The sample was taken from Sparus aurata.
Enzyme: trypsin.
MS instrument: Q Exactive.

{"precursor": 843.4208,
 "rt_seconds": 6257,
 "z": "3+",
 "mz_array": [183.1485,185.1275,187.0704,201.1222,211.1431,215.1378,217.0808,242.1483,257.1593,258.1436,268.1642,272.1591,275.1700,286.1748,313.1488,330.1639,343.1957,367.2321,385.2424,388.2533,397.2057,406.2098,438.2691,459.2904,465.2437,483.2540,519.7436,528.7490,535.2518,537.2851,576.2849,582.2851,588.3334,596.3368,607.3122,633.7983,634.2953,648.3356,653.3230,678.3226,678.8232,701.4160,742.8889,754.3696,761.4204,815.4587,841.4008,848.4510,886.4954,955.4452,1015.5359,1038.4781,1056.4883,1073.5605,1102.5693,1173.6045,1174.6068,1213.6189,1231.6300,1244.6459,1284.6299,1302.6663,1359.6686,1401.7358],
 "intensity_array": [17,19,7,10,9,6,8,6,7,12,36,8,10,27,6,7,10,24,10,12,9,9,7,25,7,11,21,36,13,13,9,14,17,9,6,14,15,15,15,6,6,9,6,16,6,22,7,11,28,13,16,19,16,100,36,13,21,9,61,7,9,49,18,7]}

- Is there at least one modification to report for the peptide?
  No, nothing to report.

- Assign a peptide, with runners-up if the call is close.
  PIGEGQATSNTIDAASEANLEALQK
Confidence: high
Runners-up: none

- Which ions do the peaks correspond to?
  m/z 275.1700: y2
m/z 388.2533: y3
m/z 459.2904: y4
m/z 588.3334: y5
m/z 701.4160: y6
m/z 815.4587: y7
m/z 886.4954: y8
m/z 1015.5359: y9
m/z 1102.5693: y10
m/z 1173.6045: y11
m/z 1244.6459: y12
m/z 1359.6686: y13
m/z 211.1431: b2
m/z 268.1642: b3
m/z 397.2057: b4
m/z 582.2851: b6
m/z 653.3230: b7
m/z 754.3696: b8
m/z 841.4008: b9
m/z 955.4452: b10
m/z 1056.4883: b11
m/z 257.1593: y2-H2O
m/z 258.1436: y2-NH3
m/z 1038.4781: b11-H2O
m/z 183.1485: a2
m/z 330.1639: int. TID

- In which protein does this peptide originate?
  Dual specificity mitogen-activated protein kinase kinase 2 (MAP2K2, A0A671WQD6), residues 14 to 38.

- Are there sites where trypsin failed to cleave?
  No missed sites.

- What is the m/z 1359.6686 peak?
  The peak at m/z 1359.6686 belongs to y13, i.e. the last 13 residues (DAASEANLEALQK), charge 1+.

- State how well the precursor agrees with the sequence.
  From the calculated m/z, 843.4207, an error of +0.2 ppm follows.